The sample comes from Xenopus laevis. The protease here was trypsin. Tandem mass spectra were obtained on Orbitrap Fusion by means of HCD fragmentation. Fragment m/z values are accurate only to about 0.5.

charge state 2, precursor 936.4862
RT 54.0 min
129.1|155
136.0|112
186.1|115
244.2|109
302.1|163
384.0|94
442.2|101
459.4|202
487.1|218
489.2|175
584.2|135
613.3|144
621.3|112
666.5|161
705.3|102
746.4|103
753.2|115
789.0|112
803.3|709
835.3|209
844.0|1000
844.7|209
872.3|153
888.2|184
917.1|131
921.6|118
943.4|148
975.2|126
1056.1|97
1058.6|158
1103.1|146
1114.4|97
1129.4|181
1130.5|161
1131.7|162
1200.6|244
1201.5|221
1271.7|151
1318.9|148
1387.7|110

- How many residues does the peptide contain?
  19 amino acid residues.

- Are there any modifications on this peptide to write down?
  The answer is no.

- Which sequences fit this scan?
  ANPGFNAAADAANLDKAIK (confidence 99%)

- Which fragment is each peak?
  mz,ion
459.4,y4
872.3,y8
943.4,y9
1058.6,y10
1129.4,y11
1200.6,y12
1271.7,y13
844.0,y17++
186.1,b2
487.1,b5
129.1,y1-H2O
442.2,y4-NH3
584.2,b6-NH3
1130.5,y11 isotope
1201.5,y12 isotope

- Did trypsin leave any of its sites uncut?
  Missed sites: 1, after K16.

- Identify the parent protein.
  Annexin (anxa1.L, A0A8J0TTD3), residues 48 to 66; number of other genes with the same peptide: 3.

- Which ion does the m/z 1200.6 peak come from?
  m/z: 1200.6 | Ion: y12 | Description: the last 12 residues (AADAANLDKAIK), charge 1+

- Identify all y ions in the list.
  y4, y8, y9, y10, y11, y12, y13 and y17.